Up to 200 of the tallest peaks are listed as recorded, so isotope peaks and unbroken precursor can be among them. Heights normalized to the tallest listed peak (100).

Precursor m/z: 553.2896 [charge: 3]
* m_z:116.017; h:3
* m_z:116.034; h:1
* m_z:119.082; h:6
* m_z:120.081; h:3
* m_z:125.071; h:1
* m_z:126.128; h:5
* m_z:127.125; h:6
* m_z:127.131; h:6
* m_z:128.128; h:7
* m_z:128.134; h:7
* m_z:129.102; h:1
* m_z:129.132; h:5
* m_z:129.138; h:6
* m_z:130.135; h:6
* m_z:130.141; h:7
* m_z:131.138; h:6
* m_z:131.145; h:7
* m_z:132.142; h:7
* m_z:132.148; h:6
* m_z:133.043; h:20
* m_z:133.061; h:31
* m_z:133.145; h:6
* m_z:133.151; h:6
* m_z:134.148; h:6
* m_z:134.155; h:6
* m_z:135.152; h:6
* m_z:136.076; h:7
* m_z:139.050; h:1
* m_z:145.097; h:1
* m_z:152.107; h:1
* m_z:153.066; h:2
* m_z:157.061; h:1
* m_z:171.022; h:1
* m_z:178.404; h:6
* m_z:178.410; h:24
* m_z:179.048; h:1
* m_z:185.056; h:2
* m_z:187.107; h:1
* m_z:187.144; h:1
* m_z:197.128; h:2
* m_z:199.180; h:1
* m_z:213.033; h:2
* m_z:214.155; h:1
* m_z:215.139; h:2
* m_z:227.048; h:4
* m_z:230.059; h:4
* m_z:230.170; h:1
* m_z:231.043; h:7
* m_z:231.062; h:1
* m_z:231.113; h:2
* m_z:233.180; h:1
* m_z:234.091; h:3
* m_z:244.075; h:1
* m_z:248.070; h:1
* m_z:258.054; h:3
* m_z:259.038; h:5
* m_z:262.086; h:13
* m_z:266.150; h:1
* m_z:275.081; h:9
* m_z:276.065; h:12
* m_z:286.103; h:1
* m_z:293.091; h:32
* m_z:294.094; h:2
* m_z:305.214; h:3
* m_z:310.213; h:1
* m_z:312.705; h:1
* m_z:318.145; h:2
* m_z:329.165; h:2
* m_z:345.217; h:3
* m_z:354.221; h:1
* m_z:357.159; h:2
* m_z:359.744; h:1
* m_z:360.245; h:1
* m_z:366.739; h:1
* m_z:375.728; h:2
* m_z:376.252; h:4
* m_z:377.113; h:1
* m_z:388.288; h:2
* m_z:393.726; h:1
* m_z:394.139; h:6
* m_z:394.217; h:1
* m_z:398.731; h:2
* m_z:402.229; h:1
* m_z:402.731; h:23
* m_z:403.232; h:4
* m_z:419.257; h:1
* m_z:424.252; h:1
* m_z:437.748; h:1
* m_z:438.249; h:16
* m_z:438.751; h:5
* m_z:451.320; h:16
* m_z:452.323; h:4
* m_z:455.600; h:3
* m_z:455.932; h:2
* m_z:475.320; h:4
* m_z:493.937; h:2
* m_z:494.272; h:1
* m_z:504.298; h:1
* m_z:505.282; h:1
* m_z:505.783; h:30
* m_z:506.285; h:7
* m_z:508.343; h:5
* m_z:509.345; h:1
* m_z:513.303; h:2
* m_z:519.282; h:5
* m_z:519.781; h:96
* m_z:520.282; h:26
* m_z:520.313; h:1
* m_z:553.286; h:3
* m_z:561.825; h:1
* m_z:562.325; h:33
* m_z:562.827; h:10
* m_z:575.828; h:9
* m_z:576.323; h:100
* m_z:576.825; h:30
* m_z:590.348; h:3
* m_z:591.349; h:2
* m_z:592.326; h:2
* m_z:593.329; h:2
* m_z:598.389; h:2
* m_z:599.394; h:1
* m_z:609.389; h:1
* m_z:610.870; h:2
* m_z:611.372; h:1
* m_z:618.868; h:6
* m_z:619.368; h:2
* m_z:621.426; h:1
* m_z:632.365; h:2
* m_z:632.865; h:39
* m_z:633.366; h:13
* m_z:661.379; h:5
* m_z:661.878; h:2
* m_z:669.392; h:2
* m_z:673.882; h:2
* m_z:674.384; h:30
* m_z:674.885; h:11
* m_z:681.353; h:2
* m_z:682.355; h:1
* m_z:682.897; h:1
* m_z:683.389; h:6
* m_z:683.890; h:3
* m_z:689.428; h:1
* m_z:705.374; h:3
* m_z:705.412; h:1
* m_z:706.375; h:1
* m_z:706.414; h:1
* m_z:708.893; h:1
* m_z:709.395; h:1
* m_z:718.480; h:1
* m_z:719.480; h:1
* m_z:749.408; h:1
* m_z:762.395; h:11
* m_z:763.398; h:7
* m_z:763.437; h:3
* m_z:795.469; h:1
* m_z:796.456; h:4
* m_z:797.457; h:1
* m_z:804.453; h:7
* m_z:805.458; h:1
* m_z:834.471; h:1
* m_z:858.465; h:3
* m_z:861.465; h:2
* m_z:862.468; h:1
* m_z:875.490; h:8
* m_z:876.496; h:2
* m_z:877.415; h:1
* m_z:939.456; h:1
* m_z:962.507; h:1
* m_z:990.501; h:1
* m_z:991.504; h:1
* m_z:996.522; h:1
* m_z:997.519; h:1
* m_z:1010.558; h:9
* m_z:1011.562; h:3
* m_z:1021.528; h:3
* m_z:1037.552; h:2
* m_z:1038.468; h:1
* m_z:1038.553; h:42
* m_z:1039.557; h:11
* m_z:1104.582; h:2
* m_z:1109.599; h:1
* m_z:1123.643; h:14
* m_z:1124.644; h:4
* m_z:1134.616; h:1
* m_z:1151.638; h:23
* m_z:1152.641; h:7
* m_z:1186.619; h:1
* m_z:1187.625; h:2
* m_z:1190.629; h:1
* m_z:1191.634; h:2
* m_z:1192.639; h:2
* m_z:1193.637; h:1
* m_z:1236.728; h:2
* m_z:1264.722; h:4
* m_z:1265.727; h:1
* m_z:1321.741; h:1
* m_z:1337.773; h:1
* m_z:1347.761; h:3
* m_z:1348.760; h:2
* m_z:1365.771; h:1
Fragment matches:
y2 +C[Carbamidomethyl]N: 293.091
y3 +T: 394.139
b3 +[TMTpro]-RVE: 689.428
b3++: 345.217
b4 +D: 804.453
b4++: 402.731
b5 +A: 875.490
b5++: 438.249
b6 +Y: 1038.553
b6++: 519.781
b7 +I: 1151.638
b7++: 576.323
b8 +L: 1264.722
b8++: 632.865
b9 +T: 1365.771
b9++: 683.389
y1-NH3: 116.034
y2-H2O: 275.081
y2-NH3: 276.065
y3-NH3: 377.113
b4-H2O++: 393.726
b4-NH3++: 394.217
b5-NH3: 858.465
b6-NH3: 1021.528
b7-NH3: 1134.616
b9-H2O: 1347.761
b9-H2O++: 674.384
a6: 1010.558
a7: 1123.643
a8: 1236.728
a9: 1337.773
prec+++: 553.286
int LT-CO: 187.144
int LT-H2O: 197.128
int LT: 215.139
int TC[Carbamidomethyl]-CO: 234.091
int TC[Carbamidomethyl]-H2O: 244.075
int TC[Carbamidomethyl]: 262.086
imm. C(cam): 133.043
imm. Y: 136.076
tag ion: 305.214
reporter: 126.128
reporter: 127.125
reporter: 127.131
reporter: 128.128
reporter: 128.134
reporter: 129.132
reporter: 129.138
reporter: 130.135
reporter: 130.141
reporter: 131.138
reporter: 131.145
reporter: 132.142
reporter: 132.148
reporter: 133.145
reporter: 133.151
reporter: 134.148
reporter: 134.155
reporter: 135.152
y2 iso1: 294.094
b4++ iso1: 403.232
b5++ iso1: 438.751
b6++ iso1: 520.282
b7++ iso1: 576.825
b8++ iso1: 633.366
b9-H2O++ iso1: 674.885
b9++ iso1: 683.890
b4 iso1: 805.458
b5 iso1: 876.496
a6 iso1: 1011.562
b6 iso1: 1039.557
a7 iso1: 1124.644
b7 iso1: 1152.641
b8 iso1: 1265.727
b9-H2O iso1: 1348.760
Top hit: [TMTpro]-RVEDAYILTC[Carbamidomethyl]N
Chance of being right: 99%
PTMs: a TMTpro tag on the N-terminus and carbamidomethylation on C10
Molecular formula: C65[13C]7H117N17[15N]2O23S
Calculated monoisotopic mass: 1656.8466 Da
Precursor mass error: +0.2 ppm
Intensity explained: 67%
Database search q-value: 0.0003
Protein match: T-complex protein 1 subunit zeta (CCT6A, P40227)
Precursor neutral mass: 1656.847 Da
Cleavage: one end was not made by the enzyme
Stretches of unproven order: R1-E3, C10-N11

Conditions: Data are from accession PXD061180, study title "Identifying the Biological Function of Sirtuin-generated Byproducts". Material from Homo sapiens was analysed. Experimental condition: strain: HCT116; material: cell lysate; extract: soluble fraction after 48-58 °C heat gradient; multiplexed treatments: water control, O-acetyl-ADP-ribose, ADP-ribose, nicotinamide, NAD, AMP (1 mM each). The peptides come from proteins digested with trypsin. Mass spectrometer: Orbitrap Fusion Lumos. Fragmentation method: HCD.